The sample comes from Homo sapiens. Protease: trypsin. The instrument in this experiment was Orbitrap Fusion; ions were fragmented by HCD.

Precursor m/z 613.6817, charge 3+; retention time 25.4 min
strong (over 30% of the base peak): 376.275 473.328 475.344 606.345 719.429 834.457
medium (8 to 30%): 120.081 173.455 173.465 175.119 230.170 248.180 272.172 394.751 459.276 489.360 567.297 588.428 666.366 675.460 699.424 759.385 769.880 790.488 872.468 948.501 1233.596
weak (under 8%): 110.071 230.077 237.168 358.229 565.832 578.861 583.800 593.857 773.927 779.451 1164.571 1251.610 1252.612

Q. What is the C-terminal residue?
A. That is lysine (K).

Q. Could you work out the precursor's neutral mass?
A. It comes to 1838.023 Da, via (m/z − 1.00728) × 3.

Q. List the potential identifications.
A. {"(tmt)-QTFIDNTDSIVK(tmt)": "99%"}

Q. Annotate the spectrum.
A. 120.081 F immonium, 230.077 DN internal, 230.170 intact tag, 358.229 b1, 376.275 y1, 459.276 b2, 475.344 y2, 588.428 y3, 606.345 b3, 675.460 y4, 719.429 b4, 790.488 y5, 834.457 b5, 948.501 b6, 1164.571 b8, 1233.596 b9-H2O, 1251.610 b9, 1252.612 b9 13C

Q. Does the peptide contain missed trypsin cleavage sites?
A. No site was missed.

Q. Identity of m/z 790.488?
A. Identity of m/z 790.488: y5 - the last 5 residues (DSIVK), charge 1+.

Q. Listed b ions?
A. b1, b2, b3, b4, b5, b6, b8 and b9.

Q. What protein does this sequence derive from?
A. Ras GTPase-activating-like protein IQGAP2 (IQGAP2, Q13576), residues 715 to 726.